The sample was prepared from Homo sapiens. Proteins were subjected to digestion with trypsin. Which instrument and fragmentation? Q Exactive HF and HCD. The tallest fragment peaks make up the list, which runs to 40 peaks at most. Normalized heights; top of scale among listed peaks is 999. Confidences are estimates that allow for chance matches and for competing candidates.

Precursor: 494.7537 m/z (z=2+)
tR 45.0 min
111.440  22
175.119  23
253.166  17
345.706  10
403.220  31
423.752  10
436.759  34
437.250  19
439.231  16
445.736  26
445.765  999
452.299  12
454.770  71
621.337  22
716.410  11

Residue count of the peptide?
The peptide is 7 residues long.

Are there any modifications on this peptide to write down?
Yes. On the peptide: phosphorylation on S4.

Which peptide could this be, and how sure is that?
{"IRLS(ph)TYR": "firm, 98%"}

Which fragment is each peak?
175.119: y1, 253.166: b2-NH3, 439.231: y3, 445.765: p-H3PO4++, 452.299: b4-H3PO4, 621.337: y5-H3PO4, 716.410: b6-H3PO4

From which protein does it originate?
Dystrobrevin alpha (DTNA, Q9Y4J8), residues 30 to 36; it is shared, with other genes numbering 1.

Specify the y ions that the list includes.
y1 and y3.